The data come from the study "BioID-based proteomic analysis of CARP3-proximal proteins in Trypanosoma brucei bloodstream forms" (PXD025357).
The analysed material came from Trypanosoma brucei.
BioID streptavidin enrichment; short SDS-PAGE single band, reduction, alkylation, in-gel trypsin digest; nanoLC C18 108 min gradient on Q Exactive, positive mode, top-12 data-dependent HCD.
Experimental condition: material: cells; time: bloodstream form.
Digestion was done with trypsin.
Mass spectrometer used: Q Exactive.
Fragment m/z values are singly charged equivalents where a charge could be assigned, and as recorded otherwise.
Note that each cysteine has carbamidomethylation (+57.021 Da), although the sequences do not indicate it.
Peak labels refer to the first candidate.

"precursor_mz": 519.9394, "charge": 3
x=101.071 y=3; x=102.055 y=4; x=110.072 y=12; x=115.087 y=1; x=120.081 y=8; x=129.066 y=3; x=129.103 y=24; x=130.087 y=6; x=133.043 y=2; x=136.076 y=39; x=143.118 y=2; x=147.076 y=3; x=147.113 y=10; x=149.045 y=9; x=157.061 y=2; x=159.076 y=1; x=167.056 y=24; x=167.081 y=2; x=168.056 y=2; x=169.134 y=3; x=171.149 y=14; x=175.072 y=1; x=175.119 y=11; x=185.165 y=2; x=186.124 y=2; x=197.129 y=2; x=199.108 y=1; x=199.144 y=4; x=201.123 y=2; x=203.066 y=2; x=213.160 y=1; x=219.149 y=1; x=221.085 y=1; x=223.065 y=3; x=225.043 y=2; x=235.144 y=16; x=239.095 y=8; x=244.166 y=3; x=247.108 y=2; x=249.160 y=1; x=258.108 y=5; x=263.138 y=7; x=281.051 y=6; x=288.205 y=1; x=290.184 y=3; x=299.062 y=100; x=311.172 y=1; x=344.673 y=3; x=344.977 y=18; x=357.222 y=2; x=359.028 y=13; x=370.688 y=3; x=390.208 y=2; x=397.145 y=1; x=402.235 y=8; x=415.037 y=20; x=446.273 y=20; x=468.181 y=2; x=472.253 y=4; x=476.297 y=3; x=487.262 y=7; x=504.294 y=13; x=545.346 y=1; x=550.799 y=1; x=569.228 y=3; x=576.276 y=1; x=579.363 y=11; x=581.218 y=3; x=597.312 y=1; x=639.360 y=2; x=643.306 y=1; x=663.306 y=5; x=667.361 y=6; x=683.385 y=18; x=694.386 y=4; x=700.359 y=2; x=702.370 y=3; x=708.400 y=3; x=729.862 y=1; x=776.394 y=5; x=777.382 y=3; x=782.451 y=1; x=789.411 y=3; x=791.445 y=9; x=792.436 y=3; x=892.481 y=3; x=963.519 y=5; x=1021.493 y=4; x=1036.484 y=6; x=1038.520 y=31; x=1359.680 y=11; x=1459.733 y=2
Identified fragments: 175.119 y1 +R; 288.205 y2 +L; 579.363 y4 +YK; 290.184 y4++; 694.386 y5 +N[+0.9840]; 791.445 y6 +P; 892.481 y7 +T; 963.519 y8 +A; 550.799 y9++ +H; 1359.680 y12 +GSD; 729.862 y13++ +V; 199.144 b2 +VV; 643.306 y11-NH3++; 171.149 a2; 397.145 internal GSDH; 110.072 imm. H; 136.076 imm. Y
Peptide: VVGSDHATPN[+0.9840]YKLR
Match probability: 95%
Monoisotopic mass: 1556.7947 Da | Error: +1.1 ppm | Matched intensity: 20% | Backbone bonds with an ion: 10 of 13 | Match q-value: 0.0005 | Protein's organism: Trypanosoma brucei | Neutral mass: 1556.796 Da